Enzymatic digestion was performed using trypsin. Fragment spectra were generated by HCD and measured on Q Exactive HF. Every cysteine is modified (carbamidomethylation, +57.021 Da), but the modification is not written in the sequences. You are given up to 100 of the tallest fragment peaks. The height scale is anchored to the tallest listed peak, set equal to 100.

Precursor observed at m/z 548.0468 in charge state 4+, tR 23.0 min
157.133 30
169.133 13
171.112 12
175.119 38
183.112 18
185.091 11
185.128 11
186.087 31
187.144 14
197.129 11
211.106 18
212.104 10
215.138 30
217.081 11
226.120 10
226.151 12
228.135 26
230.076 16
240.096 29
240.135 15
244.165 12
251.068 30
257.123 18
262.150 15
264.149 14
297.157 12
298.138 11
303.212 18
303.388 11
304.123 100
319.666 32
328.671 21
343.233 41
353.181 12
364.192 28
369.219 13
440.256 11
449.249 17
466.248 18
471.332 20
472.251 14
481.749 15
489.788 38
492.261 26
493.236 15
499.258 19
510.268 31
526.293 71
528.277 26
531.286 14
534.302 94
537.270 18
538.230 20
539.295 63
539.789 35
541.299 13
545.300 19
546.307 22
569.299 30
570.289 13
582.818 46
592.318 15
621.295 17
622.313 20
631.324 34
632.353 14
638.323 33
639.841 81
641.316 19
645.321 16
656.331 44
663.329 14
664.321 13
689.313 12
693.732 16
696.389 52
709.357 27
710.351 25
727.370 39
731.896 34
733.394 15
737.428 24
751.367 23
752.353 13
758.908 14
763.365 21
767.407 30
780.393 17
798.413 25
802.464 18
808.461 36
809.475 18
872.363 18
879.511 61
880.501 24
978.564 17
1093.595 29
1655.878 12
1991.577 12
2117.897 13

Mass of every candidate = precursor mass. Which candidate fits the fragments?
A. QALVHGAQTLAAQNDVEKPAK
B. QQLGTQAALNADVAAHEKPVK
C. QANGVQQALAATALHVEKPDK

Answer: B
Ion types: b and y; matched: 0 for A, 19 for B and 0 for C.

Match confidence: 0.98
Annotation: 639.841: y12++; 879.511: y8+; 696.389: y13++; 582.818: y11++; 656.331: b6+; 343.233: y3+; 727.370: b7+; 489.788: y9++; 808.461: y7+; 731.896: y14++; 631.324: y12-NH3++; 638.323: b6-H2O+; 510.268: b5-H2O+; 1093.595: y10+; 240.096: b2-NH3+; 709.357: b7-H2O+; 528.277: b5+; 798.413: b8+; 710.351: b7-NH3+; 737.428: y6+; 471.332: y4+; 257.123: b2+; 978.564: y9+; 780.393: b8-H2O+; 758.908: y15-NH3++; 369.219: y6++; 353.181: b3-NH3+; 440.256: y8++